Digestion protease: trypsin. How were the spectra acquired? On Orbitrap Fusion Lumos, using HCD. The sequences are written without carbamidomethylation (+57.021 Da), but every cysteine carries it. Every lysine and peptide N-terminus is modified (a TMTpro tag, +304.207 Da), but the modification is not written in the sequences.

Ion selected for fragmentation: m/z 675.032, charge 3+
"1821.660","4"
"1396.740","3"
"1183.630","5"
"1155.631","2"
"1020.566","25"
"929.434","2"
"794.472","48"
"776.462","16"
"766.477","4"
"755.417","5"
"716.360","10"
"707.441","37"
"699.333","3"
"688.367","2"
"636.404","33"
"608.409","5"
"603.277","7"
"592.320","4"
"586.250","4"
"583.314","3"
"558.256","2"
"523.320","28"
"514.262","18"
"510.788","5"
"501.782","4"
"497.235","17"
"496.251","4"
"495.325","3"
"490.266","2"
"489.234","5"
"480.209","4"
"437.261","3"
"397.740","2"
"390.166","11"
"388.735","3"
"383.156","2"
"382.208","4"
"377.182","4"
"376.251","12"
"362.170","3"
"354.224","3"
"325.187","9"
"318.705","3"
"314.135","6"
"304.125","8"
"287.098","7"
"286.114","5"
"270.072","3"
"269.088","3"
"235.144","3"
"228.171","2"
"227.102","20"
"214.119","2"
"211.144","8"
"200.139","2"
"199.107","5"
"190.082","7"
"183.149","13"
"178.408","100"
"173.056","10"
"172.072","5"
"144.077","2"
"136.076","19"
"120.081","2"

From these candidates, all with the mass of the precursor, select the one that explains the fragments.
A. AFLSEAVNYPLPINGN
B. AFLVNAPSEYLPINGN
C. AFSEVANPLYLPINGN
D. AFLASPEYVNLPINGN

Candidate D, AFLASPEYVNLPINGN. Matched b and y ions per candidate: 7 for A, 7 for B, 6 for C and 11 for D.

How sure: 0.99
Ion assignments: 120.081 immonium F, 136.076 immonium Y, 172.072 y2-H2O, 173.056 y2-NH3, 183.149 int. LP-CO, 190.082 y2, 199.107 int. PE-CO, 211.144 int. LP, 214.119 int. VN, 227.102 int. PE, 286.114 y3-H2O, 287.098 y3-NH3, 304.125 y3, 314.135 int. SPE, 325.187 int. NLP, 376.251 b1, 377.182 int. YVN, 382.208 int. PING, 390.166 int. PEY, 489.234 int. PEYV, 490.266 int. YVNL, 495.325 a2, 497.235 y5-NH3, 514.262 y5, 523.320 b2, 603.277 int. PEYVN, 608.409 a3, 636.404 b3, 707.441 b4, 716.360 int. PEYVNL, 766.477 a5, 776.462 b5-H2O, 794.472 b5, 1020.566 b7, 1155.631 a8, 1183.630 b8, 1396.740 b10